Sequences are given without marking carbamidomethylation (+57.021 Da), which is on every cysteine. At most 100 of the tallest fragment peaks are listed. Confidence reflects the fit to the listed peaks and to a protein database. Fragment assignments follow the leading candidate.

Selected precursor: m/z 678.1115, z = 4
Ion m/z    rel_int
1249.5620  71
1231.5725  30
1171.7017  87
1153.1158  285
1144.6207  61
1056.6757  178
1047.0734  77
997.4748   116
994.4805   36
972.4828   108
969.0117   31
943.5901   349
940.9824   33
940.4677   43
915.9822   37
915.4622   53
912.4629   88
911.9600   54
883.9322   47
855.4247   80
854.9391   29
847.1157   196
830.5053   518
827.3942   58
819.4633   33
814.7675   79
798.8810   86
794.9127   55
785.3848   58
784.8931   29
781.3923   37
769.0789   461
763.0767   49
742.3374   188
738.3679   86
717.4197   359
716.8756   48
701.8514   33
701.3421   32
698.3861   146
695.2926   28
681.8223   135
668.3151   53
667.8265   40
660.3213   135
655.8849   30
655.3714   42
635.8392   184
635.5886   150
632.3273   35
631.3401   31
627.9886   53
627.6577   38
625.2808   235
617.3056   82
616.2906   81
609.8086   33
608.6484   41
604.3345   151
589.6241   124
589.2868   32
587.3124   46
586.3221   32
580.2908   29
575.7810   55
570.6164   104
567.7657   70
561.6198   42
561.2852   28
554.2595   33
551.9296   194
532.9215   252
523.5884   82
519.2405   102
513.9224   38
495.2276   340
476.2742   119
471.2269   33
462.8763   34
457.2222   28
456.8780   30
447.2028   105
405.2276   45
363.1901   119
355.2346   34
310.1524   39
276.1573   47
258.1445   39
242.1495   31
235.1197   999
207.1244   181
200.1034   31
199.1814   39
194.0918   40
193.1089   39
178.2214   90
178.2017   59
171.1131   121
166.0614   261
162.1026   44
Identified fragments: 171.1131 b2; 258.1445 y2-H2O; 276.1573 y2; 355.2346 int LLQ; 363.1901 y3; 405.2276 b4; 447.2028 int PHPD; 476.2742 y4; 551.9296 b15+++; 586.3221 y5-H2O; 587.3124 y5-NH3; 589.6241 b16+++; 604.3345 y5; 617.3056 b6; 635.5886 y22++++; 635.8392 y22++++ isotope; 698.3861 y18+++; 701.3421 b13++; 717.4197 y6; 769.0789 y20+++; 814.7675 y21+++; 819.4633 y14++; 827.3942 b15++; 830.5053 y7; 847.1157 y22+++; 883.9322 b16++; 940.4677 b17++; 943.5901 y8; 1047.0734 y18++; 1056.6757 y9; 1153.1158 y20++; 1171.7017 y10
Candidate sequences: {"AVPHPDSRPDTIDHDLLLLQLSEK": "near certain, 99%"}
Modifications: none
Monoisotopic mass: 2708.4133 Da
Backbone bonds with an ion: 15 of 23
Protein's organism: Macaca mulatta
Observed mass: 2708.417 Da
Residues whose order the peaks leave open: A1-V2, P5-D6, S7-D10, T11-D13, E23-K24

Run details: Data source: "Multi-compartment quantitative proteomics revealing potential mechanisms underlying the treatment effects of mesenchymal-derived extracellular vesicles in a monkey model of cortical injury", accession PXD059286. The sample material stems from Macaca mulatta. Sample conditions: material: depleted plasma; health: cortical injury of primary motor cortex; time: 14 days after injury (before second infusion). The proteins had been digested by trypsin. MS instrument: Orbitrap Fusion Lumos | fragmentation: HCD.